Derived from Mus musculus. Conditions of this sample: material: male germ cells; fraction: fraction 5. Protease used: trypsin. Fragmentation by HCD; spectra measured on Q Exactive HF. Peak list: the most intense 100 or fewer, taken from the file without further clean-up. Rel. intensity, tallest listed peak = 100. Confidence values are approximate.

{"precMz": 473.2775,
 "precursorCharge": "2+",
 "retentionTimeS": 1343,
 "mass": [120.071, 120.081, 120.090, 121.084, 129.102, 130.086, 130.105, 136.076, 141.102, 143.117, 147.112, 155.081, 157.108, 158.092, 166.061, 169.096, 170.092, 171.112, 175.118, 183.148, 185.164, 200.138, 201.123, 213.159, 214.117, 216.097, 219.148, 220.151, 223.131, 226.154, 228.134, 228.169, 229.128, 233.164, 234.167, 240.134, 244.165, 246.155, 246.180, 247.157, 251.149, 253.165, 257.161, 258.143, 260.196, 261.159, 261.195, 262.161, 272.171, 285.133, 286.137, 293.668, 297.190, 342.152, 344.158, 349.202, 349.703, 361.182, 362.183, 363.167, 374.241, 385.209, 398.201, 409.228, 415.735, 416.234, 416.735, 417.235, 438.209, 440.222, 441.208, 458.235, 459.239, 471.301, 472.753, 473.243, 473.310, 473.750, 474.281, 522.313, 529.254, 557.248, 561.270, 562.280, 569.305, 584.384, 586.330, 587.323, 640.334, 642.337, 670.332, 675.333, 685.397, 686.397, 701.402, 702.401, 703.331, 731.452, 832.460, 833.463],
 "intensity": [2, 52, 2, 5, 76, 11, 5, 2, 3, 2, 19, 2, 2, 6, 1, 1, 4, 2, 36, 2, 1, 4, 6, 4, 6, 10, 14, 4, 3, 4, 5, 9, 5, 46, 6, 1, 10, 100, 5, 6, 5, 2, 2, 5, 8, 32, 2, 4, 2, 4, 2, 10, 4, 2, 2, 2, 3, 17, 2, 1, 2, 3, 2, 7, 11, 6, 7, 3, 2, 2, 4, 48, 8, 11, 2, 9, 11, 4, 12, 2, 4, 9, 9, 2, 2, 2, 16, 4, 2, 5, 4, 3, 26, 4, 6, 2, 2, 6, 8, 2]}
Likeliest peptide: IFVKPN[Deamidated]AR
Probability correct: 99%
Calculated monoisotopic mass: 944.5444 Da
Precursor mass error: -4.1 ppm
Cleavages seen: 7 of 7
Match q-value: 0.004
Source protein: Exosome complex component 10 (Exosc10, P56960)
Protein positions: 202-209
Protein's organism: Mus musculus
Observed mass: 944.540 Da
Explained peaks: [(120.081, "immonium F"), (121.084, "immonium F M+1"), (157.108, "y1-H2O"), (158.092, "y1-NH3"), (175.118, "y1"), (226.154, "int(KP)"), (228.169, "int(VK)"), (229.128, "y2-NH3"), (233.164, "a2"), (234.167, "a2 M+1"), (246.155, "y2"), (247.157, "y2 M+1"), (261.159, "b2"), (262.161, "b2 M+1"), (293.668, "y5++"), (344.158, "y3-NH3"), (361.182, "y3"), (362.183, "y3 M+1"), (440.222, "y4-H2O"), (441.208, "y4-NH3"), (458.235, "y4"), (459.239, "y4 M+1"), (569.305, "y5-NH3"), (586.330, "y5"), (685.397, "y6"), (686.397, "y6 M+1"), (832.460, "y7"), (833.463, "y7 M+1")]